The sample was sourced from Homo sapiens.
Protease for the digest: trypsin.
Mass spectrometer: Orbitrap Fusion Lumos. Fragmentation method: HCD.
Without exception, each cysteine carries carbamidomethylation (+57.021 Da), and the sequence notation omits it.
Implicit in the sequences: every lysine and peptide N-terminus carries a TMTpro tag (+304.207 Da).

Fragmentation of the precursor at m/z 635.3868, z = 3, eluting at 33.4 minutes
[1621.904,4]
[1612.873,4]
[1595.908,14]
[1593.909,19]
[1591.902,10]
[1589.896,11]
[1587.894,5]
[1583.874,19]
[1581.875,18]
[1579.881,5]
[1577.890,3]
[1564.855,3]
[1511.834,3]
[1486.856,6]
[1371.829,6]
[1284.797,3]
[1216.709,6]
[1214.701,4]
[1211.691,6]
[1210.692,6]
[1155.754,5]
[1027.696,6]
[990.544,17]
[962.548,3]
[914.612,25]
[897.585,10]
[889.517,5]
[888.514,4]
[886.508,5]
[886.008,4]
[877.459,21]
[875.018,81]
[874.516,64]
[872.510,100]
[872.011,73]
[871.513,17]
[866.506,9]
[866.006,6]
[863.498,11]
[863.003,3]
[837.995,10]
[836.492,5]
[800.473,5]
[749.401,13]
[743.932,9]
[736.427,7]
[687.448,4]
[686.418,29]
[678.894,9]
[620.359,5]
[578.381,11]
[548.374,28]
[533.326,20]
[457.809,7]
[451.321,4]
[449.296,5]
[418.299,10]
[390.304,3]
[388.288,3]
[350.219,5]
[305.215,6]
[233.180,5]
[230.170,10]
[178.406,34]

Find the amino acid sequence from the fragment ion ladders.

The neutral mass of the precursor (m/z 635.3868, 3+) is 1903.139 Da.

Stepping through the y ions from the C-terminus, beginning from water plus a proton (19.018):
y1 451.321: +432.303 = K(+304.21)
y2 548.374: +97.053 = P
y? 914.612: +366.238 = a gap, not read here
y? 1027.696: +113.084 = L/I
y? 1155.754: +128.058 = Q
y? 1284.797: +129.043 = E
y? 1371.829: +87.032 = S
y? 1486.856: +115.027 = D
Between the last y ion and the whole peptide (MH+): 417.29 = L/I with the terminal +304.21

b series (read from the N-terminus; start 1.007, a proton):
b1 418.299: +417.292 = L/I with the terminal +304.21
b2 533.326: +115.027 = D
b3 620.359: +87.033 = S
b4 749.401: +129.042 = E
b5 877.459: +128.058 = Q
b6 990.544: +113.085 = L/I

From these steps alone: LDSEQL{366.238}PK. L stands for leucine or isoleucine, which have the same mass.

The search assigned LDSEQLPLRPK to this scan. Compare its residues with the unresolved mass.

PLR accounts for the 366.238 gap (calc. 366.238).
The whole peptide comes to 1903.139 Da, against 1903.139 measured.

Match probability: 99%
Assigned peaks:
y9^2+: 686.418
y2: 548.374
y5: 914.612
b5: 877.459
b2: 533.326
b6: 990.544
b4: 749.401
y7^2+: 578.381
y5-NH3: 897.585
b1: 418.299
y10^2+: 743.932
b9^2+: 678.894
y5^2+: 457.809
y10: 1486.856
tag ion: 305.215
y6: 1027.696
y9: 1371.829
b3: 620.359
y7: 1155.754
y5-NH3^2+: 449.296
y3-NH3: 687.448
y1: 451.321
a1: 390.304
a6: 962.548
y8: 1284.797